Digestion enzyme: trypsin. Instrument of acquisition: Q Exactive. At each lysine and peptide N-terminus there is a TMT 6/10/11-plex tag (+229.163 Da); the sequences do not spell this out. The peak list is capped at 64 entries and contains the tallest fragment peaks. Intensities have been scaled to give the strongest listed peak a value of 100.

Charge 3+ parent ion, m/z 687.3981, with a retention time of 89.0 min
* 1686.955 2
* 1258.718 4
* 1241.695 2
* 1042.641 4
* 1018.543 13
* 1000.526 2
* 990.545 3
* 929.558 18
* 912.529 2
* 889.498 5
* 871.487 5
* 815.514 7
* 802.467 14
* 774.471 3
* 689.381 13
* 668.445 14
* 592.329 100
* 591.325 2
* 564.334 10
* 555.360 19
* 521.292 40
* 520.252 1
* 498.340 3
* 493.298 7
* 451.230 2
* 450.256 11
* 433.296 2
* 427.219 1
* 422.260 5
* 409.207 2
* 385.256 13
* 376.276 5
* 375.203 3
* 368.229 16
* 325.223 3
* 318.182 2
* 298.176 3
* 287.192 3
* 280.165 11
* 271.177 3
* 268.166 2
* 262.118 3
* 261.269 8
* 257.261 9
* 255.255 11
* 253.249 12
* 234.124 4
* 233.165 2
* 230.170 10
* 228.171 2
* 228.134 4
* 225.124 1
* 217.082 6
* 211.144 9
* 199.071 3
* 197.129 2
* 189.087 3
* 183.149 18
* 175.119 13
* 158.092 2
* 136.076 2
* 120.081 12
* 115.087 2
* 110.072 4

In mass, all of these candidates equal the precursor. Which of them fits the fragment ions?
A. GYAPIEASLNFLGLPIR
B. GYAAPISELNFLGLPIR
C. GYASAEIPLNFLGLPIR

B = GYAAPISELNFLGLPIR.

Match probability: 99%
Labelled peaks:
| m/z | ion |
|---|---|
| 175.12 | y1 |
| 385.26 | y3 |
| 498.34 | y4 |
| 555.36 | y5 |
| 668.45 | y6 |
| 815.51 | y7 |
| 929.56 | y8 |
| 1042.64 | y9 |
| 1258.72 | y11 |
| 287.19 | b1 |
| 450.26 | b2 |
| 521.29 | b3 |
| 592.33 | b4 |
| 689.38 | b5 |
| 802.47 | b6 |
| 889.50 | b7 |
| 1018.54 | b8 |
| 158.09 | y1-17 |
| 271.18 | y2-17 |
| 368.23 | y3-17 |
| 912.53 | y8-17 |
| 1241.70 | y11-17 |
| 871.49 | b7-18 |
| 1000.53 | b8-18 |
| 422.26 | a2 |
| 493.30 | a3 |
| 564.33 | a4 |
| 774.47 | a6 |
| 990.55 | a8 |
| 183.15 | int. PI-28 |
| 189.09 | int. SE-28 |
| 199.07 | int. SE-18 |
| 211.14 | int. PI |
| 217.08 | int. SE |
| 228.13 | int. LN |
| 234.12 | int. NF-28 |
| 262.12 | int. NF |
| 268.17 | int. GLP |
| 280.17 | int. PIS-18 |
| 298.18 | int. PIS |
| 318.18 | int. FLG |
| 375.20 | int. LNF |
| 427.22 | int. PISE |
| 120.08 | imm F |
| 136.08 | imm Y |
| 230.17 | whole tag |